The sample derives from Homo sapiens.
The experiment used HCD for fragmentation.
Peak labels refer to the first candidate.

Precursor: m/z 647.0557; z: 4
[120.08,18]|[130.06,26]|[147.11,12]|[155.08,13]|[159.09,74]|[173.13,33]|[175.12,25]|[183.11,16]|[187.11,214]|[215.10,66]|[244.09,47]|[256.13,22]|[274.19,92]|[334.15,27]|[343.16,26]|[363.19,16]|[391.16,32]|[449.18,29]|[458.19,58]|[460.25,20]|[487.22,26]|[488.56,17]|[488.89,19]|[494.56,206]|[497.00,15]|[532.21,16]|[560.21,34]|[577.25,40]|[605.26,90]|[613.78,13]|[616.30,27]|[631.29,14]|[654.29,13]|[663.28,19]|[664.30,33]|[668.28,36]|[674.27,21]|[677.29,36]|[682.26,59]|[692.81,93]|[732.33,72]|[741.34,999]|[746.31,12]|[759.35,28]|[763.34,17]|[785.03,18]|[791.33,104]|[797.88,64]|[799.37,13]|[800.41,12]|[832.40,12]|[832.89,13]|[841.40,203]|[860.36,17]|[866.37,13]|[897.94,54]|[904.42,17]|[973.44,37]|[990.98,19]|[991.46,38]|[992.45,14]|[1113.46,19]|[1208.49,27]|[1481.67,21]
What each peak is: 120.08: F immonium | 155.08: internal PG | 159.09: W immonium | 187.11: a2 | 215.10: b2 | 244.09: internal QD | 256.13: internal PGT | 334.15: internal FW | 343.16: b3 | 391.16: internal QDF | 449.18: internal DFW | 458.19: b4 | 605.26: b5 | 613.78: y11 2+ | 692.81: y13 2+ | 732.33: y14-H2O 2+ | 741.34: y14 2+ | 763.34: a6 | 791.33: b6 | 797.88: y15 2+ | 832.40: y16-H2O 2+ | 832.89: y16-NH3 2+ | 841.40: y16 2+ | 897.94: y17 2+ | 904.42: b7 | 973.44: b8-H2O | 990.98: y18 2+ | 991.46: b8 | 1113.46: y10 | 1481.67: y14
Possible sequences:
* DVQDFWISLPGTLC(cam)SEKM(ox)ALSTA (0.90)
Modifications: carbamidomethylation on C14 and oxidation on M18 | Calculated mass: 2584.2189 Da | Error: -9.7 ppm | Bond coverage: 11 of 22 | Precursor neutral mass: 2584.194 Da